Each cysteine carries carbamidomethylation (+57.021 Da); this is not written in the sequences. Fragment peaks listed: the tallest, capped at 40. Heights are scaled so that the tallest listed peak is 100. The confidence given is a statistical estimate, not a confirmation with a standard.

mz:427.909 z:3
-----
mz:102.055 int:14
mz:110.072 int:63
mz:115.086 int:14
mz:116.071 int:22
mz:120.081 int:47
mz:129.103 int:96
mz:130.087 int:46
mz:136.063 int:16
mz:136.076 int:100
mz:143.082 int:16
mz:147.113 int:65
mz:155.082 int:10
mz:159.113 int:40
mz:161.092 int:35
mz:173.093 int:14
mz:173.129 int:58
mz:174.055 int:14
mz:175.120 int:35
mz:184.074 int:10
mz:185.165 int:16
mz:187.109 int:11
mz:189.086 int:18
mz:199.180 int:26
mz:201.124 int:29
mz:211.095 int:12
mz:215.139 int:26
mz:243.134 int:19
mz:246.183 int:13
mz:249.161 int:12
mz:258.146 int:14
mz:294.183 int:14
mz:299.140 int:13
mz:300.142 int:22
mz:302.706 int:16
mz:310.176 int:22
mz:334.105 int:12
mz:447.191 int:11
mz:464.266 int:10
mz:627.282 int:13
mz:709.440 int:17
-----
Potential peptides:
* TSIEAAGGHLVVK: highly likely
Chemical formula: C56H96N16O18 | Bonds covered: 5 of 12 | Protein's organism: Neurospora crassa | Observed mass: 1280.705 Da
Peak labels: 147.113 [y1+] | 246.183 [y2+] | 173.129 [y3++] | 709.440 [y7+] | 189.086 [b2+] | 129.103 [y1-H2O+] | 130.087 [y1-NH3+] | 161.092 [a2+] | 102.055 [imm. E] | 110.072 [imm. H]

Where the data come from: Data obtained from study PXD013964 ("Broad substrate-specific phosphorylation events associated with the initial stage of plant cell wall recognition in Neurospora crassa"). Organism(s): Neurospora crassa. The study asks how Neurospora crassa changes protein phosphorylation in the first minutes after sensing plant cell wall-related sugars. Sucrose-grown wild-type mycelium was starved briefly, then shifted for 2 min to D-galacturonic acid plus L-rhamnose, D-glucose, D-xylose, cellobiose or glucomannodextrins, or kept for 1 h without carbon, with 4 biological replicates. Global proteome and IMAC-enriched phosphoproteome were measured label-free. Experimental condition: strain: FGSC 2489; genotype: wild type; medium: Vogel's salts, pre-grown on 2% sucrose; treatment: glucomannodextrins; dose: 2 mM; time: 2 minute; extract: IMAC phosphopeptide enrichment. Proteins were subjected to digestion with trypsin. Instrument = Q Exactive.